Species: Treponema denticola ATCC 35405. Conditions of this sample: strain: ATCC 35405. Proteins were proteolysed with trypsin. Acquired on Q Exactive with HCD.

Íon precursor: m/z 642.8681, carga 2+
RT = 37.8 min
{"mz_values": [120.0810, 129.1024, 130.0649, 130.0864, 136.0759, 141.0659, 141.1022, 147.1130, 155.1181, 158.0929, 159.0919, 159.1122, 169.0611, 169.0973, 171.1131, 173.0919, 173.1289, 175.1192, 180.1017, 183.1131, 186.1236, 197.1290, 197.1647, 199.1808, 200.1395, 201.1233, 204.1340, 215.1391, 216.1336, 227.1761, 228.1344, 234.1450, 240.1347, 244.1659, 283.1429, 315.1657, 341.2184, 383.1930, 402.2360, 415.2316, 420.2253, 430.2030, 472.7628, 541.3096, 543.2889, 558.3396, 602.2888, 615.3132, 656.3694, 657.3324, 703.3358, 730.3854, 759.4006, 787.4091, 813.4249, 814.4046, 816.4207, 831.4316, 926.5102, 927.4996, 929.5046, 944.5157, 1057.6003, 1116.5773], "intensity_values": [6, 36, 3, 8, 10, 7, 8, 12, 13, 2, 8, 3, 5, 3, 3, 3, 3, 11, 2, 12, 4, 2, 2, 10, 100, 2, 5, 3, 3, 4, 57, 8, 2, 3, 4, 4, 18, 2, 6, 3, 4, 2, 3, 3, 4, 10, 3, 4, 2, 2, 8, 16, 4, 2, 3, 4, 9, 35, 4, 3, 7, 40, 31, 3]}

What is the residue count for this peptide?
It contains 12 residues.

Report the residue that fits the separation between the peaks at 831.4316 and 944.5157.
For a gap of 113.0841, the match is leucine or isoleucine (L/I), with residue mass 113.0841.

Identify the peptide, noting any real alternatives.
NIILTGDRPTGK [very strong, 99%]

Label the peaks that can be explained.
y_1-H2O	129.10
y_1-NH3	130.09
y_1	147.11
y_2-H2O	186.12
internal LT-H2O	197.13
internal II-CO	199.18
a_2	200.14
y_2	204.13
internal LT	215.14
internal II	227.18
b_2	228.13
b_3	341.22
y_4	402.24
internal TGDR	430.20
y_9^2+	472.76
b_10^2+	541.31
y_5	558.34
y_7	730.39
y_8-H2O	813.42
y_8-NH3	814.40
y_8	831.43
y_9-H2O	926.51
y_9	944.52
y_10	1057.60

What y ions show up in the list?
y1, y2, y4, y5, y7, y8, y9 and y10.

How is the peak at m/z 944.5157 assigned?
The ion y_9 accounts for m/z 944.5157: the last 9 residues (LTGDRPTGK), charge 1+.

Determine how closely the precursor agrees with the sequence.
Expected m/z 642.8672; deviation +1.5 ppm.